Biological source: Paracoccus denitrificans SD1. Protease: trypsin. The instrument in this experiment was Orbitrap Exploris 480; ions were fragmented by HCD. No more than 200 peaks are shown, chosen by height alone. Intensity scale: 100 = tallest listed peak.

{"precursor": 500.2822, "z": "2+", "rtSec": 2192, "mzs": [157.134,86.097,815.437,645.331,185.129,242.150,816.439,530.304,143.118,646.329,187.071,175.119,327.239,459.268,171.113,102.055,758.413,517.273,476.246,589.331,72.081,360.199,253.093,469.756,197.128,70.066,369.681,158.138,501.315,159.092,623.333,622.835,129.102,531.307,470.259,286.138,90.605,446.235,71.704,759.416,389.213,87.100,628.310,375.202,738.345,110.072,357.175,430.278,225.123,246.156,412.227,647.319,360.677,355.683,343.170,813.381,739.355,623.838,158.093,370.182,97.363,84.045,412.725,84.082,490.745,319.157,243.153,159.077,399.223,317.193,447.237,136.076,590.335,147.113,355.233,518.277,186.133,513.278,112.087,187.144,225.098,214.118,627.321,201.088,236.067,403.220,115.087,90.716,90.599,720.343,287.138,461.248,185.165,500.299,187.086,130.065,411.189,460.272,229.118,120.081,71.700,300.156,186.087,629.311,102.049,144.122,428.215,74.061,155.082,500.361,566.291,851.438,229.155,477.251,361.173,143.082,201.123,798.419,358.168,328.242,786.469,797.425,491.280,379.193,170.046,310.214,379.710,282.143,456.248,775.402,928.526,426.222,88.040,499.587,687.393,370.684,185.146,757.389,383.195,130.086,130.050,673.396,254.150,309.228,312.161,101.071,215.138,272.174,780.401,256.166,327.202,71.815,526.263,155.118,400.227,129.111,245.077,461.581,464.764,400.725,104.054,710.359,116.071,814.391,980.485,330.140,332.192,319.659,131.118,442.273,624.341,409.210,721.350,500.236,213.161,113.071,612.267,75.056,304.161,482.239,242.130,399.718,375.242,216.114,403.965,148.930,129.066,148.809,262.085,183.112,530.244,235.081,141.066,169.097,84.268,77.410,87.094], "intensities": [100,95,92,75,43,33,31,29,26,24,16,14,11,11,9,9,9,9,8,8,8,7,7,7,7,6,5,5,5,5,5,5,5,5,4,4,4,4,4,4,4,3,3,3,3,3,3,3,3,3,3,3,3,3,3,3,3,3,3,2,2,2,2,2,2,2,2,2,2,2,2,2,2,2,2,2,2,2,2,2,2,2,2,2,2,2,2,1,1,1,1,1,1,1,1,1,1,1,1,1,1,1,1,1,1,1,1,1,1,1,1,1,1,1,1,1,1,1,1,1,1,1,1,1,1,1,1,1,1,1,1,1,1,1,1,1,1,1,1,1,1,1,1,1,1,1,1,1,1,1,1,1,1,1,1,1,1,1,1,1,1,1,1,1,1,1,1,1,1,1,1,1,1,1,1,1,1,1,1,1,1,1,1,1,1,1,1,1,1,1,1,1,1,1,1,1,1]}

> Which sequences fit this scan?
ALGIDAVNAR (0.99)

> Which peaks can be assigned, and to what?
imm. V 72.081; imm. L/I 86.097; imm. L/I iso1 87.100; imm. D 88.040; imm. R-NH3 112.087; internal LG-CO 143.118; internal LG-CO iso1 144.122; a2 157.134; y1-NH3 158.093; a2 iso1 158.138; internal DA-CO 159.077; internal LG 171.113; y1 175.119; b2 185.129; internal NA 186.087; internal DA 187.071; internal ID-CO 201.123; internal VN 214.118; internal ID 229.118; b3 242.150; b3 iso1 243.153; y2 246.156; internal GID 286.138; internal IDA 300.156; a4 327.239; a4 iso1 328.242; y3-NH3 343.170; b4 355.233; internal GIDA 357.175; y3 360.199; y7(2+) 379.710; internal LGID 399.223; internal LGID iso1 400.227; y9-NH3(2+) 456.248; y4 459.268; y4 iso1 460.272; y9(2+) 464.764; prec-H2O(2+) 491.280; y5-NH3 513.278; y5 530.304; y5 iso1 531.307; y6-H2O 627.321; y6-NH3 628.310; y6-NH3 iso1 629.311; y6 645.331; y6 iso1 646.329; y7 758.413; y7 iso1 759.416; y8-H2O 797.425; y8 815.437; y8 iso1 816.439; y9 928.526
Probably co-isolated: DHIRDTIEAAAER (3+, m/z 499.59): b2 253.093; y2 304.161; y3 375.202; y4 446.235; y5 517.273; b7 851.438; b8 980.485